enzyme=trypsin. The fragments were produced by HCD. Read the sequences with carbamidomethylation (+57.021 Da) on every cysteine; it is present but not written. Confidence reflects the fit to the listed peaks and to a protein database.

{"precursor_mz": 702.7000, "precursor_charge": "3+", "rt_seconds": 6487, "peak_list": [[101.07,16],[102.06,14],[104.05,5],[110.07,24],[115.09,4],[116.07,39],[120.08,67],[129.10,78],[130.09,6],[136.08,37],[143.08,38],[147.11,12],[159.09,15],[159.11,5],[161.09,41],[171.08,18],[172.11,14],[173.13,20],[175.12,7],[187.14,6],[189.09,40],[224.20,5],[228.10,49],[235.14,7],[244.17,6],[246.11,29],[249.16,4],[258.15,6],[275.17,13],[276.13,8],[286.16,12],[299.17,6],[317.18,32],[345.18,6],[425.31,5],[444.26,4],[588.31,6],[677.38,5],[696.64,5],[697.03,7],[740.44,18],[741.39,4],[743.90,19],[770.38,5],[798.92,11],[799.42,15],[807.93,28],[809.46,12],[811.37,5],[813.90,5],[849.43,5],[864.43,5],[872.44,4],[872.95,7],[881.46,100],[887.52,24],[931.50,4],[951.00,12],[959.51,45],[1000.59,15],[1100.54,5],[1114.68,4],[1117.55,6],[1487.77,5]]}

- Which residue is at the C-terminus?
  K, that is, lysine.

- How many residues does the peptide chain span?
  Residue count: 18.

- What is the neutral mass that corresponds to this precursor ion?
  In daltons, 2105.078, from (m/z − 1.00728) × 3.

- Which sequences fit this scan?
  #1 STGVFQDEELLFSHKLQK: 99%

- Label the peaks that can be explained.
  immonium Q (101.07); immonium E (102.06); immonium H (110.07); immonium F (120.08); y(1)-H2O (129.10); y(1)-NH3 (130.09); y(1) (147.11); a(2) (161.09); b(2)-H2O (171.08); b(2) (189.09); b(3)-H2O (228.10); b(3) (246.11); y(2)-NH3 (258.15); y(2) (275.17); internal-FQ (276.13); a(4) (317.18); b(4) (345.18); y(7)++ (444.26); y(11)-H2O++ (677.38); p-NH3+++ (697.03); y(6) (740.44); y(12)++ (743.90); y(13)-H2O++ (798.92); y(13)-NH3++ (799.42); y(13)++ (807.93); y(14)-NH3++ (872.95); y(14)++ (881.46); y(7) (887.52); y(16)-NH3++ (951.00); y(16)++ (959.51); y(8) (1000.59)

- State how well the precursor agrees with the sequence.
  Using the theoretical m/z of 702.7004, one obtains an error of -0.5 ppm.

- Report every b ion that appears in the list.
  b2, b3 and b4.